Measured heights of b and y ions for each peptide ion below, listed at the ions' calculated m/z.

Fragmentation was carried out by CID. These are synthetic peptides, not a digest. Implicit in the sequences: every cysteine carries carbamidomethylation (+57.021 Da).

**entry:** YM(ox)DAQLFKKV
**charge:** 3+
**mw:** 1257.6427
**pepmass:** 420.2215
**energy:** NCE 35
peak_mz|Relative intensity (%)|Ion
246.181|4|y2
261.176|2|y4(2+)
311.106|7|b2
317.718|4|y5(2+)
374.276|5|y3
381.747|3|y6(2+)
426.133|4|b3
474.779|100|y8(2+)
497.170|2|b4
507.242|2|b8(2+)
521.345|10|y4
548.297|77|y9(2+)
571.289|7|b9(2+)
625.229|6|b5
634.429|6|y5
738.313|1|b6
//

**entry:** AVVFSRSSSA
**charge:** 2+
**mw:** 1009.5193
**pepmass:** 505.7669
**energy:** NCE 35
peak_mz|Relative intensity (%)|Ion
171.113|20|b2
177.087|9|y2
264.119|3|y3
270.181|28|b3
351.151|5|y4
371.180|3|y7(2+)
374.211|1|b7(2+)
417.250|14|b4
420.714|94|y8(2+)
461.243|24|b9(2+)
470.248|7|y9(2+)
594.284|36|y6
660.383|14|b6
741.353|100|y7
747.415|10|b7
834.447|29|b8
840.421|75|y8
921.479|2|b9
//

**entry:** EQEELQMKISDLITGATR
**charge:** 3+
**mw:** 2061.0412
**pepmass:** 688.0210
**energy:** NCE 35
peak_mz|Relative intensity (%)|Ion
258.108|2|b2
276.167|4|y2
309.682|1|y6(2+)
347.204|5|y3
387.151|2|b3
404.225|56|y4
423.738|1|y8(2+)
467.254|3|y9(2+)
505.273|100|y5
508.740|2|b8(2+)
516.194|2|b4
523.796|4|y10(2+)
565.282|6|b9(2+)
587.843|6|y11(2+)
608.798|5|b10(2+)
618.357|43|y6
629.278|5|b5
653.363|8|y12(2+)
666.311|28|b11(2+)
717.393|13|y13(2+)
722.853|14|b12(2+)
731.441|8|y7
757.336|8|b6
773.935|10|y14(2+)
779.395|33|b13(2+)
829.919|36|b14(2+)
838.456|9|y15(2+)
846.468|9|y8
858.430|6|b15(2+)
888.377|6|b7
893.948|12|b16(2+)
902.977|23|y16(2+)
933.500|17|y9
944.472|4|b17(2+)
967.007|2|y17(2+)
1016.472|3|b8
1046.584|3|y10
1129.556|2|b9
//

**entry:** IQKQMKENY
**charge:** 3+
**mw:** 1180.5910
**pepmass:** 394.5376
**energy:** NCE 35
peak_mz|Relative intensity (%)|Ion
182.081|30|y1
242.150|20|b2
443.744|10|b7(2+)
470.731|70|y7(2+)
500.766|70|b8(2+)
534.761|100|y8(2+)
//